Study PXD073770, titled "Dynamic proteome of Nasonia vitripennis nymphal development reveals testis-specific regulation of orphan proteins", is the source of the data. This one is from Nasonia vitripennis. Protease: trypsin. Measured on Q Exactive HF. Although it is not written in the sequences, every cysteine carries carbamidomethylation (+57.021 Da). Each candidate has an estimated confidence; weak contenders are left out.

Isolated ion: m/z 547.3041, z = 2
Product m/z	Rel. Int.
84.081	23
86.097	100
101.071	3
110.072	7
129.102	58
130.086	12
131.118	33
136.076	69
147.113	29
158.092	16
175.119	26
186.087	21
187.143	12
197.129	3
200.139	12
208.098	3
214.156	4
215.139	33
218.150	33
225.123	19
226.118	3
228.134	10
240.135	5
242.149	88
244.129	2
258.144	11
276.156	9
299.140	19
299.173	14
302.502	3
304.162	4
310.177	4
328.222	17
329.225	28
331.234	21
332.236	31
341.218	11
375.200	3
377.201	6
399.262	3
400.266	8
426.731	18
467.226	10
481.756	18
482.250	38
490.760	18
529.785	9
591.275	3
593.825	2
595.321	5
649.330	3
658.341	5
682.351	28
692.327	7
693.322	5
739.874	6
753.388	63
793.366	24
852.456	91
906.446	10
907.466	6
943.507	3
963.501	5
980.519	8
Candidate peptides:
  IQVASKYER, very strong, 99%
Modified residues: none
Formula: C48H80N14O15
Share of listed intensity explained: 60%
Cleavages seen: 8 of 8
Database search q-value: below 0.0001
Measured neutral mass: 1092.594 Da
Ion assignments:
ion	m/z
Imm-K-NH3	84.081
Imm-L/I	86.097
Imm-Q	101.071
Imm-Y	136.076
y1-NH3	158.092
y1	175.119
internal-QV-CO	200.139
a2	214.156
b2-NH3	225.123
internal-QV	228.134
internal-VAS-H2O	240.135
b2	242.149
internal-VAS	258.144
internal-QVA	299.173
y2	304.162
b3	341.218
y6(2+)	377.201
y7(2+)	426.731
y3	467.226
y8-H2O(2+)	481.756
y8-NH3(2+)	482.250
y8(2+)	490.760
y4	595.321
y5	682.351
y6	753.388
y7	852.456
y8	980.519